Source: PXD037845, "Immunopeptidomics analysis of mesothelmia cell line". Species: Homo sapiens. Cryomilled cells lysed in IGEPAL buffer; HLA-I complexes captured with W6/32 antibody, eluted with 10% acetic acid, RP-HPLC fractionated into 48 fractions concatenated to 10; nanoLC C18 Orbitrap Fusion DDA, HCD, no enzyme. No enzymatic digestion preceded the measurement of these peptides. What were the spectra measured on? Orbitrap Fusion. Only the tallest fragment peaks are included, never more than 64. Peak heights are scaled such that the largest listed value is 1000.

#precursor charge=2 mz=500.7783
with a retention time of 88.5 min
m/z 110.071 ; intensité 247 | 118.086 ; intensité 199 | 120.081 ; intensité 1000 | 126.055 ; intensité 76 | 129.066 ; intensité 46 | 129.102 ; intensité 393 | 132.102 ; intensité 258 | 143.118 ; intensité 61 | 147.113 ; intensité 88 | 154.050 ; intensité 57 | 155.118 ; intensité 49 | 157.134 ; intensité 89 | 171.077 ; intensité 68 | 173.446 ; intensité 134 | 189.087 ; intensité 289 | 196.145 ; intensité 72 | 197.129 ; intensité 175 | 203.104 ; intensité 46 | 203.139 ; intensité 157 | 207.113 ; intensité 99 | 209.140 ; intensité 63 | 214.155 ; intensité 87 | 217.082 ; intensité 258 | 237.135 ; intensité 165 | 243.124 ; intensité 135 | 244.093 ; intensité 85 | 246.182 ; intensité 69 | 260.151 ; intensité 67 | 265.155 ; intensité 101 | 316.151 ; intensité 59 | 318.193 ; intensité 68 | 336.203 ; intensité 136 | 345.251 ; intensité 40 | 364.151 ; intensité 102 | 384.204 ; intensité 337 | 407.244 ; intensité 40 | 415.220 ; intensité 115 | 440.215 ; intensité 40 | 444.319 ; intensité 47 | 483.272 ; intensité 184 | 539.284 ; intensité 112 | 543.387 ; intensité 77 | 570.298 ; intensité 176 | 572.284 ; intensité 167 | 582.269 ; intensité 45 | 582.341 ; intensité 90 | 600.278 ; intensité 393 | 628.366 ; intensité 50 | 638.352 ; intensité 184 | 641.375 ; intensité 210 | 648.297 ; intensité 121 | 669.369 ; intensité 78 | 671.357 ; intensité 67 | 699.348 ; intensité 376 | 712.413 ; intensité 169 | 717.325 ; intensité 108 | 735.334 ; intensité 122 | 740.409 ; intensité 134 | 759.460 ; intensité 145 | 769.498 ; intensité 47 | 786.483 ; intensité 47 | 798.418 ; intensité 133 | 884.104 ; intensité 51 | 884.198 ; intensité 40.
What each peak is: {"120.081": "immonium F", "600.278": "b5", "699.348": "b6", "384.204": "int FVH", "189.087": "a2", "132.102": "y1", "217.082": "b2", "110.071": "immonium H", "483.272": "int FVHV", "572.284": "a5", "203.139": "y2", "336.203": "int VHV", "798.418": "b7", "364.151": "b3", "582.269": "b5-18", "407.244": "int HVVA"}
Best match: SEFVHVVAI
Match probability: 99%
Mods: none
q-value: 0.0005
Protein match: Probable phospholipid-transporting ATPase IIB (ATP9B, O43861)
Protein positions: 1037-1045